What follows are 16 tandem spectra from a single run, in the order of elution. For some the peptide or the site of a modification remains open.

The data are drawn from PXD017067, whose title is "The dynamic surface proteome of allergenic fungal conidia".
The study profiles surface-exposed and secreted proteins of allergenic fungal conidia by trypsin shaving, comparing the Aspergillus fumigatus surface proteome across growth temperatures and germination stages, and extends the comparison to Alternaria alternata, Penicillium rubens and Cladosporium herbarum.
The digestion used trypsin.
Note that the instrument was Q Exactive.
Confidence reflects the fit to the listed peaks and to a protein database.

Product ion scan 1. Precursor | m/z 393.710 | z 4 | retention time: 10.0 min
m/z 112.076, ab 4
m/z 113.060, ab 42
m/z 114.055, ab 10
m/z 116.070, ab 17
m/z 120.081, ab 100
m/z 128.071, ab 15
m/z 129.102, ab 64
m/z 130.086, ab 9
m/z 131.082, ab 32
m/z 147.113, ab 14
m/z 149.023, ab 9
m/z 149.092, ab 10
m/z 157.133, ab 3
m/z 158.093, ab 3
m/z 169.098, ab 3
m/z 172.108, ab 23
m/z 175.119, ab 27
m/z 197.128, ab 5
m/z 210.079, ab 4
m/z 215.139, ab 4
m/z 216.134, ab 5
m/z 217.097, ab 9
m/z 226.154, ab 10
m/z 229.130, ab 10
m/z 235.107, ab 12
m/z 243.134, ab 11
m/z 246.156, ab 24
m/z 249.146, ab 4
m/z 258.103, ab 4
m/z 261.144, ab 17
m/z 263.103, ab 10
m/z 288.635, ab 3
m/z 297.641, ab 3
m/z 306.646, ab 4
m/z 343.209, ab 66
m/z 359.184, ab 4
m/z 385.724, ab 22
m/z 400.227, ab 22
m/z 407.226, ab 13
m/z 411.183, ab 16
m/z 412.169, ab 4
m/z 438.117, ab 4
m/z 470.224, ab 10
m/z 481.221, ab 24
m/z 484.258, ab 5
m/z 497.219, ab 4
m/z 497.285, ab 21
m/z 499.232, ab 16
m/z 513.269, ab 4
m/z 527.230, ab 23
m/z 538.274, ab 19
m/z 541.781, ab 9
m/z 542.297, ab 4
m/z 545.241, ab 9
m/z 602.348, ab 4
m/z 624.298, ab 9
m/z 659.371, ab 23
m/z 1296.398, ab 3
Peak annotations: 175.119 y1 +R, 246.156 y2 +A, 343.209 y3 +P, 172.108 y3++, 400.227 y4 +G, 497.285 y5 +P, 249.146 y5++, 263.103 b2 +FD, 538.274 b9++, 359.184 b9+++, 158.093 y1-NH3, 229.130 y2-NH3, 235.107 a2, 169.098 internal-PA, 216.134 internal-SK, 226.154 internal-KP, 470.224 internal-PKED, 624.298 internal-PKEDPG, 120.081 immonium F
Best candidate: FDSKKPKEDPGPAR (prob. 90%)
Mods: none; Intensity explained: 44%; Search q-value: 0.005; Residues the ladder does not order: F1-D2, S3-D9

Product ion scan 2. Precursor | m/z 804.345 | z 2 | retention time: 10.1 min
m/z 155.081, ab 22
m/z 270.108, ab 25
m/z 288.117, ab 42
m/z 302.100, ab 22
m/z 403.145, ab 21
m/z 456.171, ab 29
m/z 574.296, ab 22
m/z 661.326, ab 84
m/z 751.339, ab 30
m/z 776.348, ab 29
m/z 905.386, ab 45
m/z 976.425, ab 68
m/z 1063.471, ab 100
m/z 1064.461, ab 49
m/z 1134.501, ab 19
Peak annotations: 574.296 y5, 661.326 y6 +S, 776.348 y7 +D, 905.386 y8 +E, 976.425 y9 +A, 1063.471 y10 +S, 1134.501 y11 +A, 288.117 b3 +ATD, 155.081 b2-H2O, 270.108 b3-H2O, 456.171 b5-H2O, 302.100 internal-DAD, 403.145 internal-TDAD
Best candidate: ATDADASAEDSPNSTR (prob. 99%)
Mods: none; Intensity explained: 87%; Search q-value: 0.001; Residues the ladder does not order: A1-D3, A4-D5, P12-R16

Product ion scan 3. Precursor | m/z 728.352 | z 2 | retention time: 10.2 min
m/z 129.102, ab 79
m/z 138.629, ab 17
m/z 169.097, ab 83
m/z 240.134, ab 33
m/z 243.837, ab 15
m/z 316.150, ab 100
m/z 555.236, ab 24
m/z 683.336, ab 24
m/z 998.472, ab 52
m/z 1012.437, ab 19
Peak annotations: 316.150 y3 +PAE, 998.472 y10, 240.134 b2-H2O, 169.097 internal-AP
Best candidate: KEEAPAAEGEKPAE (prob. 60%)

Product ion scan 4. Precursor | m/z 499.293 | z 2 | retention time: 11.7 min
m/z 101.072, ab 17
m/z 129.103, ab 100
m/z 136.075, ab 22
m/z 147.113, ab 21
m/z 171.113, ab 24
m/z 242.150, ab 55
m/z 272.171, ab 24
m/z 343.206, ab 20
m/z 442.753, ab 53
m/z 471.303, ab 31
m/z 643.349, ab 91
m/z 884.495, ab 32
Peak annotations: 272.171 y2 +PR, 343.206 y3 +A, 471.303 y4 +K, 643.349 y6 +GD, 884.495 y9 +GAL, 442.753 y9++, 171.113 b2 +IG, 242.150 b3 +A
Best candidate: IGALGDKAPR (prob. 99%)
Mods: none; Intensity explained: 67%; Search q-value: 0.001; Residues the ladder does not order: G5-D6, P9-R10

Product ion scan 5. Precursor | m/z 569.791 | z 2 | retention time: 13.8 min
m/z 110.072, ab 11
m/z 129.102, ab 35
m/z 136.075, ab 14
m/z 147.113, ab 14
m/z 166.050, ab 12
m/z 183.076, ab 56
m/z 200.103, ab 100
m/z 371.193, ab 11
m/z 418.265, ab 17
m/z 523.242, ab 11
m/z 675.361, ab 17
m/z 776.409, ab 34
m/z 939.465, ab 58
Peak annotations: 147.113 y1 +K, 418.265 y4 +SLA, 675.361 y7 +AAD, 776.409 y8 +T, 939.465 y9 +Y, 200.103 b2 +AQ, 129.102 y1-H2O, 183.076 b2-NH3, 136.075 immonium Y
Best candidate: AQYTAADSLAK (prob. 99%)
Mods: none; Intensity explained: 89%; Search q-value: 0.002; Residues the ladder does not order: A1-Q2, A5-D7, S8-A10

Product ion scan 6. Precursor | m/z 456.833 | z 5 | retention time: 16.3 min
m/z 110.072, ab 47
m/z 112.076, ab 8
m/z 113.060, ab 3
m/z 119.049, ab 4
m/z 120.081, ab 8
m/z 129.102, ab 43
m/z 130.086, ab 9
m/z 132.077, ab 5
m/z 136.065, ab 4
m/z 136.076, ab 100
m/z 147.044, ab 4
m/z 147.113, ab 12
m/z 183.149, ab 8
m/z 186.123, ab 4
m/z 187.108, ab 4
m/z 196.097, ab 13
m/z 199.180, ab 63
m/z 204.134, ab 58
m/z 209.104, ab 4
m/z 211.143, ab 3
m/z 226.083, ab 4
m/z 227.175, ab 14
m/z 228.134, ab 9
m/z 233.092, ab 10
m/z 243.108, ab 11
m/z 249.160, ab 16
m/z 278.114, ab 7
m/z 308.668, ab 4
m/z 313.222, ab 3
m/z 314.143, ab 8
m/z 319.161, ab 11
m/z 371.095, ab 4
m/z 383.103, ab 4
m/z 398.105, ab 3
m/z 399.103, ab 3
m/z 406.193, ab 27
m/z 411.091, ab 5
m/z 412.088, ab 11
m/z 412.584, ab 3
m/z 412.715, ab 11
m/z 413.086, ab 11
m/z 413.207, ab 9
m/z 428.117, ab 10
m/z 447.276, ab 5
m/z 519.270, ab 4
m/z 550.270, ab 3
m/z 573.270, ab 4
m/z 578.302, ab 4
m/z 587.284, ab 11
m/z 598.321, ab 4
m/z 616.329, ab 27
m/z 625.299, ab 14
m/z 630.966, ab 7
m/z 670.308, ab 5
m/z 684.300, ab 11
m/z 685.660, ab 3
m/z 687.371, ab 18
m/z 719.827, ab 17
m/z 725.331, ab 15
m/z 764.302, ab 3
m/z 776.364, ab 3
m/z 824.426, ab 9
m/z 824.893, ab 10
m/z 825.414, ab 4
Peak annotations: 147.113 y1 +K, 204.134 y2 +G, 319.161 y3 +D, 406.193 y4 +S, 519.270 y5 +L, 616.329 y6 +P, 308.668 y6++, 687.371 y7 +A, 824.426 y8 +H, 412.715 y8++, 625.299 y12++, 725.331 y14++ +AE, 824.893 y16++ +AK, 550.270 y16+++, 630.966 y18+++ +NQ, 227.175 b2 +LL, 129.102 y1-H2O, 130.086 y1-NH3, 186.123 y2-H2O, 187.108 y2-NH3, 598.321 y6-H2O, 573.270 y11-NH3++, 199.180 a2, 183.149 internal-PL-CO, 209.104 internal-HA, 211.143 internal-PL, 243.108 internal-NQ, 278.114 internal-YN, 314.143 internal-NQA, 110.072 immonium H, 136.076 immonium Y
Best candidate: LLYNQAKAESNSHHAPLSDGK (prob. 99%)
Mods: none; Intensity explained: 72%; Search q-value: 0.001; Residues the ladder does not order: N4-Q5, A6-K7, A8-E9, S10-H13

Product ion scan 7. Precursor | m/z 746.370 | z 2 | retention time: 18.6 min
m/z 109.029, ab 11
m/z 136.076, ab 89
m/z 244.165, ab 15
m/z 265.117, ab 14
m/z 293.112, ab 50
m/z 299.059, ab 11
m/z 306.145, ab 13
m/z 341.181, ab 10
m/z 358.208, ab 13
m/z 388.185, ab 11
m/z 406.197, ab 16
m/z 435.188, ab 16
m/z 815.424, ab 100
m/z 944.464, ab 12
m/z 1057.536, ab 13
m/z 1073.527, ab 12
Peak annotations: 244.165 y2 +PK, 358.208 y3 +N, 815.424 y8, 944.464 y9 +E, 306.145 b3 +AAY, 435.188 b4 +E, 341.181 y3-NH3, 265.117 internal-YE-CO, 293.112 internal-YE, 388.185 internal-TTAN, 406.197 internal-YEL, 136.076 immonium Y
Best candidate: AAYELEPSTTANPK (prob. 90%)
Mods: none; Intensity explained: 89%; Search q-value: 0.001; Residues the ladder does not order: A1-Y3, P7-A11, P13-K14

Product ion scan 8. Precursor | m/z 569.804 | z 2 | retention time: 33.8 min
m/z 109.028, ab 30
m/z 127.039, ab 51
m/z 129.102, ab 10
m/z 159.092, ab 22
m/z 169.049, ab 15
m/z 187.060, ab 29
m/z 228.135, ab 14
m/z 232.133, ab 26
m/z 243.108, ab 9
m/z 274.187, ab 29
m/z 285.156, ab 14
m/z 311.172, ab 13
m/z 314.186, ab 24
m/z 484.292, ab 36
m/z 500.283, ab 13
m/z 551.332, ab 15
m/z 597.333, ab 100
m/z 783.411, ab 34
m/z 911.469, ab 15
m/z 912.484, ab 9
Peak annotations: 274.187 y2 +VR, 500.283 y4 +PE, 597.333 y5 +P, 783.411 y6 +W, 911.469 y8 +GA, 228.135 b2 +LN, 285.156 b3 +G, 243.108 internal-NGA, 159.092 immonium W
Best candidate: LNGAWPPEVR (prob. 99%)
Mods: none; Intensity explained: 49%; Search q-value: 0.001; Residues the ladder does not order: L1-N2, P7-E8, V9-R10

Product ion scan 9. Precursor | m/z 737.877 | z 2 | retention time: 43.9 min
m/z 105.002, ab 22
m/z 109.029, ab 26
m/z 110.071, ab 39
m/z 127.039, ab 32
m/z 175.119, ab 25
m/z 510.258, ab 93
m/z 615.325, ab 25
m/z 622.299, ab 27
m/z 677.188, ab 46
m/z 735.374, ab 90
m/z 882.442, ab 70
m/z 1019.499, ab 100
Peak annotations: 175.119 y1 +R, 622.299 y6, 735.374 y7 +L, 882.442 y8 +F, 1019.499 y9 +H, 510.258 y9++, 615.325 y11++ +PI, 110.071 immonium H
Best candidate: SASPIHFLGMTASR (prob. 90%)
Mods: none; Intensity explained: 79%; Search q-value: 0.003; Residues the ladder does not order: S1-S3, P4-I5, G9-S13

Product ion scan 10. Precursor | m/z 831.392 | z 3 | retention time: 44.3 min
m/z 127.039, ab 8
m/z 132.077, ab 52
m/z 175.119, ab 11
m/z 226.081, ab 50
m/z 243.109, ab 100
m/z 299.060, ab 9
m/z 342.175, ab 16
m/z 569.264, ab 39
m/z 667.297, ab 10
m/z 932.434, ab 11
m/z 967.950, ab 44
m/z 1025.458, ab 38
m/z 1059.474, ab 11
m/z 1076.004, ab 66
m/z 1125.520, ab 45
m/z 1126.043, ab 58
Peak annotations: 175.119 y1 +R, 667.297 y5, 569.264 y9++, 932.434 y15++, 967.950 y16++ +A, 1025.458 y17++ +D, 1076.004 y18++ +T, 1125.520 y19++ +V, 243.109 b2 +NQ, 342.175 b3 +V, 226.081 b2-NH3
Best candidate: NQVTDAQLQELDQRGEFESER (prob. 90%)
Mods: none; Intensity explained: 76%; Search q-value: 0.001; Residues the ladder does not order: N1-Q2, Q7-D12, Q13-E16, F17-E20

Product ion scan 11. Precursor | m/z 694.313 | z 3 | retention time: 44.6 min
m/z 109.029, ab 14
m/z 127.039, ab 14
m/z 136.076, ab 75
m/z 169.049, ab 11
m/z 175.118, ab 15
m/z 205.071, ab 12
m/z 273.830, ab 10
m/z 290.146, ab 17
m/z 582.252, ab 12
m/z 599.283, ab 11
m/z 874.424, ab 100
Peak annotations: 175.118 y1 +R, 290.146 y2 +D, 874.424 y8, 599.283 b5, 582.252 b5-NH3, 136.076 immonium Y
Best candidate: QQLNDMADQYPTGTLDDR (prob. 60%)

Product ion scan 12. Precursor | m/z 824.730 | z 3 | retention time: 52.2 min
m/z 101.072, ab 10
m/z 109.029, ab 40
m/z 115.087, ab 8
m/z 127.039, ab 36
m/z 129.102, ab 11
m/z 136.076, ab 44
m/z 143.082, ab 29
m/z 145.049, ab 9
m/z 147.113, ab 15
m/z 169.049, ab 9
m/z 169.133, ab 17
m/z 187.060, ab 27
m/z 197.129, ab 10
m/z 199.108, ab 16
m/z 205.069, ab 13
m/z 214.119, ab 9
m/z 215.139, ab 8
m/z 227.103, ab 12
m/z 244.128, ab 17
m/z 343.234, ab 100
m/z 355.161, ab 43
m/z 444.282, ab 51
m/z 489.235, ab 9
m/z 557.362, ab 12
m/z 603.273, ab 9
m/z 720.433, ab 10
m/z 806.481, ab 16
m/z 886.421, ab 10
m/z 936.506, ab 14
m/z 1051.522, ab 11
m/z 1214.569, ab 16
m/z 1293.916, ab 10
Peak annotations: 147.113 y1 +K, 343.234 y3 +PV, 444.282 y4 +T, 557.362 y5 +L, 720.433 y6 +Y, 936.506 y8 +SE, 1051.522 y9 +D, 143.082 b2 +AA, 214.119 b3 +A, 603.273 b8, 129.102 y1-H2O, 886.421 b11-H2O, 115.087 a2, 169.133 internal-PV-CO, 197.129 internal-PV, 199.108 internal-TP, 215.139 internal-LT, 227.103 internal-PE, 355.161 internal-PEQ, 101.072 immonium Q, 136.076 immonium Y
Best candidate: AAASSGSAVTTPEQYDSEYLTPVK (prob. 90%)
Mods: none; Intensity explained: 69%; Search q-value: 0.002; Residues the ladder does not order: S4-A8, V9-Y15, S17-E18, P22-V23

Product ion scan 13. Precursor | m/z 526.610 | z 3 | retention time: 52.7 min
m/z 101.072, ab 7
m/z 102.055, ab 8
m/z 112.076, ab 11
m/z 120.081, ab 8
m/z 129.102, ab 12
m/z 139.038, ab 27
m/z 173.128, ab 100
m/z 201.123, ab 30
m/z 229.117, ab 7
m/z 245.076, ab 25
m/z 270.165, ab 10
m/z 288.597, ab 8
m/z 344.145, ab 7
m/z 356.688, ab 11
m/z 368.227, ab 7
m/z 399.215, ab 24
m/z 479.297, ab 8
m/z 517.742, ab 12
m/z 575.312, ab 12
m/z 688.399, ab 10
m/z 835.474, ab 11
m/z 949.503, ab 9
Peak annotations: 575.312 y5, 688.399 y6 +I, 835.474 y7 +F, 949.503 y8 +N, 201.123 b2 +TV, 129.102 y1-H2O, 173.128 a2, 229.117 internal-VE, 245.076 internal-ED, 344.145 internal-VED, 102.055 immonium E, 120.081 immonium F
Best candidate: TVEDLANFIKENGK (prob. 90%)
Mods: none; Intensity explained: 66%; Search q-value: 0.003; Residues the ladder does not order: T1-V2, E3-A6, K10-K14

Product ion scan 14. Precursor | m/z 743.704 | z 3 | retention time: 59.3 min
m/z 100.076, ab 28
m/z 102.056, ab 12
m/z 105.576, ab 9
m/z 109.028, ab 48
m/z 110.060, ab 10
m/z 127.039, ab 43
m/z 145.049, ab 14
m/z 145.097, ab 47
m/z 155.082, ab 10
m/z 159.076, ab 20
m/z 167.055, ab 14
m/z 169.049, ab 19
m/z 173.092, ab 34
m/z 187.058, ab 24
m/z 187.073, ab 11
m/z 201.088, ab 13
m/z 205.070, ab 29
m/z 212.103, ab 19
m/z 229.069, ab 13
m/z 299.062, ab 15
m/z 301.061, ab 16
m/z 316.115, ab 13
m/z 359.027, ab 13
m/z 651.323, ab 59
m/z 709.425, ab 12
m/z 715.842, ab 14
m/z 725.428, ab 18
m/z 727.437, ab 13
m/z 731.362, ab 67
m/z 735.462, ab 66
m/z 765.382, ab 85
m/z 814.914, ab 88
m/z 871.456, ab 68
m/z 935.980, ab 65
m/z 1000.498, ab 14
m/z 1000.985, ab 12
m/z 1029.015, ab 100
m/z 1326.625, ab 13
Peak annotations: 731.362 y6, 651.323 y11++, 715.842 y12++ +E, 765.382 y13++ +V, 814.914 y14++ +V, 871.456 y15++ +L, 935.980 y16++ +E, 1000.498 y17++ +E, 1029.015 y18++ +G, 173.092 b2 +AT, 316.115 y3-H2O, 155.082 b2-H2O, 212.103 b3-H2O, 145.097 a2, 159.076 internal-TG, 201.088 internal-AE, 102.056 immonium E
Best candidate: ATGEELVVEGLREDQRLAED (prob. 90%)
Mods: none; Intensity explained: 62%; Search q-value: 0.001; Residues the ladder does not order: A1-T2, G10-D14, Q15-D20

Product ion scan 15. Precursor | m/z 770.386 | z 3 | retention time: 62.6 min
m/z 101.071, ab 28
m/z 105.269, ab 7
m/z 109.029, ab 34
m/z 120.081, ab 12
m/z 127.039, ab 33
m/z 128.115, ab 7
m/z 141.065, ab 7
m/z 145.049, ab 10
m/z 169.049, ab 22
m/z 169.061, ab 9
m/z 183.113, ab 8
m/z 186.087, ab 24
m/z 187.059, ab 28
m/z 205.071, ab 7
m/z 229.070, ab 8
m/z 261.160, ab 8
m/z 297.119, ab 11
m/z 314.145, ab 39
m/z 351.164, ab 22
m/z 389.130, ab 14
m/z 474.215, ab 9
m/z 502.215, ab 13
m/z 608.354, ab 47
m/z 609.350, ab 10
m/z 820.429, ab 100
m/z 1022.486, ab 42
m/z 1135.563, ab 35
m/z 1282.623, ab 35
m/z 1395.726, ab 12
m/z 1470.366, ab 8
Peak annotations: 608.354 y5, 820.429 y7 +PD, 1022.486 y9 +SD, 1135.563 y10 +L, 1282.623 y11 +F, 1395.726 y12 +L, 186.087 b2 +AN, 314.145 b3 +Q, 169.061 b2-NH3, 297.119 b3-NH3, 261.160 internal-LF, 389.130 internal-TGDD, 101.071 immonium Q, 120.081 immonium F
Best candidate: ANQVTGDDILFLSDPDARFSK (prob. 90%)
Mods: none; Intensity explained: 64%; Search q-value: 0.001; Residues the ladder does not order: A1-N2, V4-I9, S13-D14, P15-D16, A17-K21

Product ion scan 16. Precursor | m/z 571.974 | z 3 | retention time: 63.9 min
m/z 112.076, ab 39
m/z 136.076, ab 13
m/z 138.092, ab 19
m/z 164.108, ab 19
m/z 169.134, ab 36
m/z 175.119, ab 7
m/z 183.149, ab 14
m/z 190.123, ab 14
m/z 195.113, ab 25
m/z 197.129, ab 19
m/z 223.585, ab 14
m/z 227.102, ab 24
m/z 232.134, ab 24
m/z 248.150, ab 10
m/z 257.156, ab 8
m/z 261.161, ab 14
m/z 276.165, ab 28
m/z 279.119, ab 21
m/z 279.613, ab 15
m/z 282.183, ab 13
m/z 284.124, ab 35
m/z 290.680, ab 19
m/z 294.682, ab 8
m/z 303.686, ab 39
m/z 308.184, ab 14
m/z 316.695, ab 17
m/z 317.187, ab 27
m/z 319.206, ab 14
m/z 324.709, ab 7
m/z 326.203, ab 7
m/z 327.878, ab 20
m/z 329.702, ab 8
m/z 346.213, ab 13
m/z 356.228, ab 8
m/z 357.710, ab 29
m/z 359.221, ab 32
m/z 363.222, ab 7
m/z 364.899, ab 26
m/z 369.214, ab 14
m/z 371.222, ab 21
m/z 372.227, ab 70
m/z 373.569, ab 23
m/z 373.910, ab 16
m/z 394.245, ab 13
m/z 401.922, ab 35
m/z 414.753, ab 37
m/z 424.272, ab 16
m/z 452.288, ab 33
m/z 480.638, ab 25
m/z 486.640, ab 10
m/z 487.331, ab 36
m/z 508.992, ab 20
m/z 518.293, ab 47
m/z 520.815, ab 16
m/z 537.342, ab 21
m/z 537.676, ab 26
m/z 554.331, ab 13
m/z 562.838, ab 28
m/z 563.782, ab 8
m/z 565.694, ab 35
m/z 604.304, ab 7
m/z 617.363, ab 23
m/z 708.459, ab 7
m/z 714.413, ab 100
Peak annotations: 175.119 y1 +R, 276.165 y2 +T, 518.293 y4 +LE, 617.363 y5 +V, 714.413 y6 +P, 357.710 y6++, 604.304 b5, 136.076 immonium Y
Best candidate: YTEPIPEGIPVLETR (prob. 90%)
Mods: none; Intensity explained: 18%; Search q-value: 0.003; Residues the ladder does not order: Y1-I5, P6-I9, L12-E13